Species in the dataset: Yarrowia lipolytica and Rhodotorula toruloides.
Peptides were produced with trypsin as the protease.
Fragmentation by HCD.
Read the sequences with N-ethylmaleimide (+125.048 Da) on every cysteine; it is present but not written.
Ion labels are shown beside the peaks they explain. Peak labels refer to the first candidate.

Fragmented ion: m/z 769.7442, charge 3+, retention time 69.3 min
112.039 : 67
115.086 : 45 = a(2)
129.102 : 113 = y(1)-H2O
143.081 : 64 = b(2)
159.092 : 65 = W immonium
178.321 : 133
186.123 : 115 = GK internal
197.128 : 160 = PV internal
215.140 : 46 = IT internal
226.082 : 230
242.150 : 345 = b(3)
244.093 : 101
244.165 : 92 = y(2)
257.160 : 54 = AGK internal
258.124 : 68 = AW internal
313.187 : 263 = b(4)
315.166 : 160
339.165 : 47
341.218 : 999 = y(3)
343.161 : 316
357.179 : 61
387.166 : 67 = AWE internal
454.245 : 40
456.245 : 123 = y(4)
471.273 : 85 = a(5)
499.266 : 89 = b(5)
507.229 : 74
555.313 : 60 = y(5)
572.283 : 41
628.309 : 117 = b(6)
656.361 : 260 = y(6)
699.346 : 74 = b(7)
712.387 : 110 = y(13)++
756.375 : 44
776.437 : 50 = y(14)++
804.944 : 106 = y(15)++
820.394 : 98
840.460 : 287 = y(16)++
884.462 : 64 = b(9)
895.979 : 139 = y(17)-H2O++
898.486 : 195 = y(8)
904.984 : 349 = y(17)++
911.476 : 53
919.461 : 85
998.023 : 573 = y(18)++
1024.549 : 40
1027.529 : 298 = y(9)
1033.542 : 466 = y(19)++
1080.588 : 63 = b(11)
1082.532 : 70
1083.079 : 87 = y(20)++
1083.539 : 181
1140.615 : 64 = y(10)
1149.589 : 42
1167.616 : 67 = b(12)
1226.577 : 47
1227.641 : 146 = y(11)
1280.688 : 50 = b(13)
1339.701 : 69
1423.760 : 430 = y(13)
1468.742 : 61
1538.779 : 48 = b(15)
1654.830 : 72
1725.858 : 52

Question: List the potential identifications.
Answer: AAVAWEAGKPVSIEEITVDPPK (confidence 0.99)